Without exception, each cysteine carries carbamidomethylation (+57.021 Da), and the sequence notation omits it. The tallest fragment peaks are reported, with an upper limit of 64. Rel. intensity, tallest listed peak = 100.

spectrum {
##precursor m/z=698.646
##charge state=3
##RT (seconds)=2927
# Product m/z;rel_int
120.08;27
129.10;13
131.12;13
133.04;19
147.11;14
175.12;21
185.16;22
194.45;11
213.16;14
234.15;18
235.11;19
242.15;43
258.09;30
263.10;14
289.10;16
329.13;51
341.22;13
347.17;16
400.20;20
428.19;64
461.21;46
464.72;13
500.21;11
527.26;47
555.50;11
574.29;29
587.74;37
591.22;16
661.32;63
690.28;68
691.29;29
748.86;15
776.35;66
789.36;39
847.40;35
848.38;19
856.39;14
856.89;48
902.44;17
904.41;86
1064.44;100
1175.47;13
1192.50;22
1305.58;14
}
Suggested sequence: FDPCAVVLQCGADSLNGDR, probability 90%
Modified residues: only the fixed ones; Monoisotopic mass: 2092.9306 Da; Backbone bonds with an ion: 14 of 18; Protein's organism: Caenorhabditis elegans; Precursor neutral mass: 2092.916 Da
Fragment ions:
  120.08 Imm-F
  133.04 Imm-C(cam)
  175.12 y_1
  185.16 internal VL-CO
  213.16 internal VL
  235.11 a_2
  242.15 internal LQ
  258.09 internal PC
  263.10 b_2
  289.10 internal QC
  329.13 internal PCA
  341.22 internal VLQ
  347.17 y_3
  428.19 internal PCAV
  461.21 y_4
  527.26 internal PCAVV
  574.29 y_5
  587.74 y_11-H2O++
  591.22 b_5
  661.32 y_6
  690.28 b_6
  776.35 y_7
  789.36 b_7
  847.40 y_8
  902.44 b_8
  904.41 y_9
  1064.44 y_10
  1175.47 y_11-NH3
  1192.50 y_11
  1305.58 y_12

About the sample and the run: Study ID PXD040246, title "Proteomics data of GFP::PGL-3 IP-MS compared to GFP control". The origin of the sample is Caenorhabditis elegans. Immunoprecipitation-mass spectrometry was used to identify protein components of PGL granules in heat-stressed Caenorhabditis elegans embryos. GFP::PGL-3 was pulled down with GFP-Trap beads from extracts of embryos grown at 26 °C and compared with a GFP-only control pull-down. Experimental condition: material: embryos; treatment: heat stress (26 °C); extract: GFP-Trap immunoprecipitation. Protease for the digest: trypsin. Measured on Orbitrap Exploris 480 (HCD).